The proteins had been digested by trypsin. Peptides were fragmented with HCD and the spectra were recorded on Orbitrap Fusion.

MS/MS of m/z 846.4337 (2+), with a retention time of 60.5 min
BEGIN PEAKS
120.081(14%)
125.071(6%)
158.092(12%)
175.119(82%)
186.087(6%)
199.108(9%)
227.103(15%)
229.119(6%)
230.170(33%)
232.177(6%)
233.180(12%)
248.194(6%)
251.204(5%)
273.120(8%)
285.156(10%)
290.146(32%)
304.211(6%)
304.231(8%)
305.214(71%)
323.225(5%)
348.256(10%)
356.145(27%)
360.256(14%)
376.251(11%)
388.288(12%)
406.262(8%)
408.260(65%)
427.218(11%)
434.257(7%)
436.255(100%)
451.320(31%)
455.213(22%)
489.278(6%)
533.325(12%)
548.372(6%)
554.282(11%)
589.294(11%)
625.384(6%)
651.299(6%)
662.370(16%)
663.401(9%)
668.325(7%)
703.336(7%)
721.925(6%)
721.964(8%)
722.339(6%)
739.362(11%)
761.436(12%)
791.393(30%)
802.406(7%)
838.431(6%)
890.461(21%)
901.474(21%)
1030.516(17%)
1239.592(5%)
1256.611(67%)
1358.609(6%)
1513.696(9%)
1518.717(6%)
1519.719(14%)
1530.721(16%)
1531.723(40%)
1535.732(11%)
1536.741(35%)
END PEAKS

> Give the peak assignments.
158.092 y1-17, 175.119 y1, 186.087 int NA, 199.108 int PE-28, 227.103 int PE, 229.119 int EV, 273.120 y2-17, 285.156 int VNA, 290.146 y2, 305.214 tag ion, 356.145 int PEE, 408.260 a1, 436.255 b1, 455.213 int PEEV, 554.282 int PEEVV, 589.294 y5, 668.325 int PEEVVN, 703.336 y6, 791.393 b4, 802.406 y7, 890.461 b5, 901.474 y8, 1030.516 y9, 1239.592 y11-17, 1256.611 y11

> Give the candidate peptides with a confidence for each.
1) (+304.21)-MPEEVVNAVEDR	secure, 99%

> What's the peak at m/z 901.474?
m/z 901.474 represents y8, namely the last 8 residues (VVNAVEDR), charge 1+.